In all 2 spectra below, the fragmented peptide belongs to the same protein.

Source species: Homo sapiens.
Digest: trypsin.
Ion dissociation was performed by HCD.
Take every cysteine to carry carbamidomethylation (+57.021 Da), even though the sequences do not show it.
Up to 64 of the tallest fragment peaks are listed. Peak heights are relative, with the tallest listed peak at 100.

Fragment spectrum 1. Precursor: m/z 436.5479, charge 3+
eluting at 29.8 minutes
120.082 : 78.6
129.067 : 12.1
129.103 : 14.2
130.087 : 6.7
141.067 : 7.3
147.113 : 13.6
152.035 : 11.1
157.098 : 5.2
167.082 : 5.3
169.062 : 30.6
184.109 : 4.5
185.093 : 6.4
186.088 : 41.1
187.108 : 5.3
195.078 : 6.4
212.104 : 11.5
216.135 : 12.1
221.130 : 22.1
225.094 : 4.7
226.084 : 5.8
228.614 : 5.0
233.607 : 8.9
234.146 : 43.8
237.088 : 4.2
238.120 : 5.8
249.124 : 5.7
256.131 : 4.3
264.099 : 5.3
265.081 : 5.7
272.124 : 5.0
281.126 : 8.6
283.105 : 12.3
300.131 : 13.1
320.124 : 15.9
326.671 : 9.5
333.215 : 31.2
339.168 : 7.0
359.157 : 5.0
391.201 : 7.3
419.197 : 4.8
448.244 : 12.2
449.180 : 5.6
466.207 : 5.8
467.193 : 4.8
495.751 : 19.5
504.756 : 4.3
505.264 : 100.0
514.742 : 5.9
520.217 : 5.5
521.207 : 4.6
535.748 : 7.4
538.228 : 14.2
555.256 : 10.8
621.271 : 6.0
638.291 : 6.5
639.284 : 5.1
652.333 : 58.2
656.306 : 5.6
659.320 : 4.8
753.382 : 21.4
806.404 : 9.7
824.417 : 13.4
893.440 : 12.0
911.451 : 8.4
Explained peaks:
mz,ion
120.082,imm(F)
129.103,y1-H2O
130.087,y1-NH3
147.113,y1
157.098,int(PS-CO)
167.082,int(PS-H2O)
169.062,b2-NH3
184.109,int(NP-CO)
185.093,int(PS)
186.088,b2
187.108,int(VS)
212.104,int(NP)
216.135,y2-H2O
221.130,int(TF-CO)
234.146,y2
238.120,int(PSA-H2O)
249.124,int(TF)
256.131,int(PSA)
272.124,int(GDV)
283.105,b3-NH3
300.131,b3
320.124,int(FGD)
326.671,y6(2+)
333.215,y3
359.157,int(GDVS)
419.197,int(FGDV)
448.244,y4
466.207,b5-H2O
467.193,b5-NH3
495.751,y10-H2O(2+)
504.756,y10(2+)
505.264,y5
538.228,b6-NH3
555.256,b6
638.291,b7-H2O
652.333,y6
656.306,b7
753.382,y7
806.404,y8-H2O
824.417,y8
893.440,y9-H2O
911.451,y9
Candidate sequences:
1. GQNPSATFGDVSK: 0.99

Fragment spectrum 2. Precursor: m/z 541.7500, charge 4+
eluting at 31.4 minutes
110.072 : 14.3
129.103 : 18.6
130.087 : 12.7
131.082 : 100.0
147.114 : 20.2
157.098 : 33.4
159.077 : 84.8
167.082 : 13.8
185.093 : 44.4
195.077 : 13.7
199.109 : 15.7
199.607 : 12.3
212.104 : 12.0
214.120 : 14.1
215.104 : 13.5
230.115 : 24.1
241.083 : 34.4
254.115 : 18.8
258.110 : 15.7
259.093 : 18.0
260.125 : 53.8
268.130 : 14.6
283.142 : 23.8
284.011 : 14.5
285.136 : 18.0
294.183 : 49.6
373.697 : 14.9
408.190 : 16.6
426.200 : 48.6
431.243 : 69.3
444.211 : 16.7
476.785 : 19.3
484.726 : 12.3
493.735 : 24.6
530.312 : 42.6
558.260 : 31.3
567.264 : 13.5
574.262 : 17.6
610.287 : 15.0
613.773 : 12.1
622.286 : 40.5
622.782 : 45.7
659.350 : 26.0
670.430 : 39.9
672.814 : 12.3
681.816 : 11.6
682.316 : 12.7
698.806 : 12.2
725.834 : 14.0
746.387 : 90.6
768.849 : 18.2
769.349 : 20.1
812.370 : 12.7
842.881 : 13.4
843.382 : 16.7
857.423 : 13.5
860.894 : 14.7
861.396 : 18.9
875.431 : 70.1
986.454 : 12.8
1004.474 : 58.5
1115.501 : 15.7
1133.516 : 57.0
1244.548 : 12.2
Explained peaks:
mz,ion
110.072,imm(H)
129.103,y1-H2O
130.087,y1-NH3
131.082,a2
147.114,y1
157.098,int(PS-CO)
159.077,b2
167.082,int(PS-H2O)
185.093,int(PS)
199.109,int(TP)
212.104,int(TQ-H2O)
230.115,int(TQ)
241.083,int(EE-H2O)
258.110,int(QE)
259.093,int(EE)
260.125,b3
285.136,int(HF)
294.183,y2
373.697,y6(2+)
426.200,b5-H2O
431.243,y3
444.211,b5
493.735,y8-H2O(2+)
530.312,y4
558.260,y9-H2O(2+)
567.264,y9(2+)
574.262,y15(3+)
610.287,b7-H2O
622.286,y10-H2O(2+)
622.782,y10-NH3(2+)
659.350,y5
672.814,y11-H2O(2+)
681.816,y11(2+)
682.316,y11(2+) M+1
746.387,y6
768.849,y13(2+)
769.349,y13(2+) M+1
812.370,y14(2+)
857.423,y7-H2O
860.894,y15(2+)
861.396,y15(2+) M+1
875.431,y7
986.454,y8-H2O
1004.474,y8
1115.501,y9-H2O
1133.516,y9
1244.548,y10-NH3
Candidate sequences:
1. SATPSPSSSTQEEESEVHFK: 0.99

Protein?
TOX high mobility group box family member 2 (TOX2, Q96NM4).

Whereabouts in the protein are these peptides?
SATPSPSSSTQEEESEVHFK (207-226), GQNPSATFGDVSK (275-287).

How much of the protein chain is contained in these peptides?
33 of the 488 residues, or 7%.